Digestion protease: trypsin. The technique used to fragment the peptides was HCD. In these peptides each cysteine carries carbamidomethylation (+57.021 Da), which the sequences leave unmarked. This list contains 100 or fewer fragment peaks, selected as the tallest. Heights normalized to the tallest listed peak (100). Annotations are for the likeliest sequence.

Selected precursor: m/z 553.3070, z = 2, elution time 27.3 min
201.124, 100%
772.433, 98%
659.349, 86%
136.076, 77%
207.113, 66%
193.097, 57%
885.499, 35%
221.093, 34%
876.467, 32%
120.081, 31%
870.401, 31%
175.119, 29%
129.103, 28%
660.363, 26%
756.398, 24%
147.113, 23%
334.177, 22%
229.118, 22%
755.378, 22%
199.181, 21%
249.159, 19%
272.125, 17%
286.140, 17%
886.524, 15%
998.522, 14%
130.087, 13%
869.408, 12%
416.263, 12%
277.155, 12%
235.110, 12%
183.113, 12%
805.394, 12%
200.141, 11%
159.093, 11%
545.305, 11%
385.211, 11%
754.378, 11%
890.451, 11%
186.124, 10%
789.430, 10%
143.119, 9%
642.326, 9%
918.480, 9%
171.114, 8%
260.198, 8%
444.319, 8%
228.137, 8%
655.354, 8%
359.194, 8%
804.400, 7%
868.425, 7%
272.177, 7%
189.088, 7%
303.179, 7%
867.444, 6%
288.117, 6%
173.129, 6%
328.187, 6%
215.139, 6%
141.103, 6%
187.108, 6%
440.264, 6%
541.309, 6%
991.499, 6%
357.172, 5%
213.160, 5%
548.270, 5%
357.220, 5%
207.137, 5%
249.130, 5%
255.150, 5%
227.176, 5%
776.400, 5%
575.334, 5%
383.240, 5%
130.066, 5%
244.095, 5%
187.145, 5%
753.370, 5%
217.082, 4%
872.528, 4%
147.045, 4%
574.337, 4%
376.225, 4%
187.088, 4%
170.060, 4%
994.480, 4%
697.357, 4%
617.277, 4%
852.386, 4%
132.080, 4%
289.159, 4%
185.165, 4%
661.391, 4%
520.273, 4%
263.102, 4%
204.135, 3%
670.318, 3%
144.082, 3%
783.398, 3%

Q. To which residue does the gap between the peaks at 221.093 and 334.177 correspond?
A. gap=113.084; residue=leucine or isoleucine (L/I); residue mass=113.084

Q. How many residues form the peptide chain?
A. Its length is 9 residues.

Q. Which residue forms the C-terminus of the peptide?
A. Arginine, R.

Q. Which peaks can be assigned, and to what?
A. 772.433 y6, 659.349 y5, 136.076 imm. Y, 193.097 a2, 221.093 b2, 175.119 y1, 334.177 b3, 416.263 y3, 545.305 y4, 642.326 y5-17, 303.179 y2

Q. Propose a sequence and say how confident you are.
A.
#1 GYIINELQR (firm, 99%)
Looks chimeric with: IGDVIYIETNTGHVK (3+, m/z 553.63): 147.113 y1, 171.114 b2, 286.140 b3, 383.240 y3, 385.211 b4, 440.264 y4, 541.309 y5, 655.354 y6, 756.398 y7, 998.522 y9